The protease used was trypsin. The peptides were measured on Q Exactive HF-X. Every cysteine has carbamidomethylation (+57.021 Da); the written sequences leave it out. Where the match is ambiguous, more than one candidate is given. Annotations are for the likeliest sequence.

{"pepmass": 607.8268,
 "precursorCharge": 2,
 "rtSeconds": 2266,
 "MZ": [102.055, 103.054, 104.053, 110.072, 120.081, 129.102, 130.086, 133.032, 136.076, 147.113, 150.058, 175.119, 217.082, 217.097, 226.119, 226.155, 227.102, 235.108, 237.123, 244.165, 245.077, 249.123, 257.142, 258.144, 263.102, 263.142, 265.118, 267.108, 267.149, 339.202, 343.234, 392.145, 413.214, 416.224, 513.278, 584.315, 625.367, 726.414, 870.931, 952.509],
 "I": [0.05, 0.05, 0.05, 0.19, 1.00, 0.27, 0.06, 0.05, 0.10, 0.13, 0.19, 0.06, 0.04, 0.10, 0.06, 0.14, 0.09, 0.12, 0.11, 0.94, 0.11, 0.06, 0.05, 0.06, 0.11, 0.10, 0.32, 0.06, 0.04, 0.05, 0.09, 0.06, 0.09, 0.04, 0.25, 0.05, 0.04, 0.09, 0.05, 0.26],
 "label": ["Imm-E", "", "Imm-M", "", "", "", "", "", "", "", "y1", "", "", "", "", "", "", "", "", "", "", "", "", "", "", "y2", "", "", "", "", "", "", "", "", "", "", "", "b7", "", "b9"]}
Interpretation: KAPQLTSPELM
Confidence: 75%
Not ruled out: something else (confidence 25%)
Measured neutral mass: 1213.639 Da